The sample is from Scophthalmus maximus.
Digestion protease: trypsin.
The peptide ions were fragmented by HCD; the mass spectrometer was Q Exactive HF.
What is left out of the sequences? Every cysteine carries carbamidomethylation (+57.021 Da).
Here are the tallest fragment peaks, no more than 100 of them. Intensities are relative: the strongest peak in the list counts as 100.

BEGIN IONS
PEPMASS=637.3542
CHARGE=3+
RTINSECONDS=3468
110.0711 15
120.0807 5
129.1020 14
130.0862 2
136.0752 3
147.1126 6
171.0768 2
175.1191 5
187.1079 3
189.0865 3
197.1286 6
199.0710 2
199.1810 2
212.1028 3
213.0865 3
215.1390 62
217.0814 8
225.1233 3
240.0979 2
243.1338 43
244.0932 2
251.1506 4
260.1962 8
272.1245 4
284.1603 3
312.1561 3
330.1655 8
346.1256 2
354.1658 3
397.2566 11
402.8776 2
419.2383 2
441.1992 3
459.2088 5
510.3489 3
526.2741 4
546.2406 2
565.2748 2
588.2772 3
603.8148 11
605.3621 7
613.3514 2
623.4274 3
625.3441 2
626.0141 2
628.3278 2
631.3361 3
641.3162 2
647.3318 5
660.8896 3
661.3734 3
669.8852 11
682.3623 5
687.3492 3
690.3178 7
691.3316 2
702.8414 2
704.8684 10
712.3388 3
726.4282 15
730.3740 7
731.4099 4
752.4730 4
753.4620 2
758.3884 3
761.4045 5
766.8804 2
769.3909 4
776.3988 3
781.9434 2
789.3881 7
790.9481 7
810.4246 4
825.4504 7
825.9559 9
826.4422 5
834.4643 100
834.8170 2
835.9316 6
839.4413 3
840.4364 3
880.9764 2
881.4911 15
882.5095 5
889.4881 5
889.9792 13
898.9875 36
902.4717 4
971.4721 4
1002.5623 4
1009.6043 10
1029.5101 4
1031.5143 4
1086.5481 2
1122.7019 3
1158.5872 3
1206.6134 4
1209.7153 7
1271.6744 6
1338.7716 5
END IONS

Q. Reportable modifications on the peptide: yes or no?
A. No.

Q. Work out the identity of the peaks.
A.
y1 147.11
y2 260.20
y3 397.26
y5 623.43
y6 752.47
y8 1009.60
y9 1122.70
y10 1209.72
y10²⁺ 605.36
y11 1338.77
y11²⁺ 669.89
y12²⁺ 726.43
y13²⁺ 790.95
y14²⁺ 834.46
y15²⁺ 898.99
b2 243.13
b3 330.17
b4 459.21
b10 1158.59
y1-H2O 129.10
y1-NH3 130.09
y11-NH3²⁺ 661.37
y13-H2O²⁺ 781.94
y14-H2O²⁺ 825.45
y14-NH3²⁺ 825.96
y15-H2O²⁺ 889.98
b2-H2O 225.12
b3-H2O 312.16
b4-H2O 441.20
a2 215.14
internal ES-CO 189.09
internal ES-H2O 199.07
internal ES 217.08
internal IH 251.15
internal ESE 346.13
H immonium 110.07

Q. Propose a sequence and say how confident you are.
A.
  LESEIESLKEELIHLK (confident, 99%)

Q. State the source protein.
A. IF rod domain-containing protein (F2P81_011969, A0A6A4ST99), residues 297 to 312; number of other genes with the same peptide: 2.